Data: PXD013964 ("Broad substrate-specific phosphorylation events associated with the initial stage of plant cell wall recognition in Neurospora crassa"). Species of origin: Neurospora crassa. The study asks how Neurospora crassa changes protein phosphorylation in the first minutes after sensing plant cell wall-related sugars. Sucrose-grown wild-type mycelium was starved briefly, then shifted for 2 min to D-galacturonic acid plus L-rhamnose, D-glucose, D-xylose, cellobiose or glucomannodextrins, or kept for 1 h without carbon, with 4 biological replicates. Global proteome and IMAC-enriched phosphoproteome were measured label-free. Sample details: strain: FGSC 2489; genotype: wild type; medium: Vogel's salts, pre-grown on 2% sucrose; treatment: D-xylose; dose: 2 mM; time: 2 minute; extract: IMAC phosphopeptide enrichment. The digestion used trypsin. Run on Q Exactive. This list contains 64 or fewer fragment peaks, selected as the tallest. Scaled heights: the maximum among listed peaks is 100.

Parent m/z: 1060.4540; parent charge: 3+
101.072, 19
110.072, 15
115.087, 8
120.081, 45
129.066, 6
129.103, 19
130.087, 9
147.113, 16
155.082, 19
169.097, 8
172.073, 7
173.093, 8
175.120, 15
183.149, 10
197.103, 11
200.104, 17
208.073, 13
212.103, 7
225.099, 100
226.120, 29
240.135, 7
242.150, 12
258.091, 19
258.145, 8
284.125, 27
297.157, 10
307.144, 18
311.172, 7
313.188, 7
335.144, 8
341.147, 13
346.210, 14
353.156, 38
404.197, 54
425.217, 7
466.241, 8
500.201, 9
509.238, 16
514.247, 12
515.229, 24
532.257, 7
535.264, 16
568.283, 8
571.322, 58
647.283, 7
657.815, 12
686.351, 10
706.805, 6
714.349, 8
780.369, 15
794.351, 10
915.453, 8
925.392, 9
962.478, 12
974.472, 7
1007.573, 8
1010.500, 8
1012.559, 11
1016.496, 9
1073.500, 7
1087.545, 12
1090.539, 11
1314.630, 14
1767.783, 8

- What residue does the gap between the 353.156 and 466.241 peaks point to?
  A residue mass of 113.084, that of leucine or isoleucine (L/I), matches the observed gap of 113.085.

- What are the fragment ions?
  147.113 = y1, 307.144 = y2, 404.197 = y3, 532.257 = y4, 647.283 = y5, 794.351 = y6, 925.392 = y7, 225.099 = b2, 353.156 = b3, 466.241 = b4, 706.805 = b12++, 129.103 = y1-H2O, 130.087 = y1-NH3, 514.247 = y4-H2O, 515.229 = y4-NH3, 335.144 = b3-H2O, 535.264 = b5-H3PO4, 1314.630 = b12-H3PO4, 657.815 = b12-H3PO4++, 197.103 = a2, 155.082 = int PG, 169.097 = int AP, 226.120 = int PQ, 242.150 = int QL, 258.091 = int PC[+57.0215], 284.125 = int PGE, 297.157 = int APQ, 341.147 = int PQD, 500.201 = int PGETD, 101.072 = immonium Q, 110.072 = immonium H, 120.081 = immonium F

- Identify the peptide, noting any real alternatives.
  SHQLS[+79.9663]PDRAPQDPGETDETLMFDQPC[+57.0215]K - 99%

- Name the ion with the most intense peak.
  m/z 225.099, ion b2, the first 2 residues (SH), charge 1+.

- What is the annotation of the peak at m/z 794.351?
  At m/z 794.351 the ion is y6, which denotes the last 6 residues (FDQPCK), charge 1+.

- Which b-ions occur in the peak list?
  b2, b3, b4 and b12.

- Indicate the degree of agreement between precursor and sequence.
  The mass error is +0.9 ppm, as the calculated m/z is 1060.4530.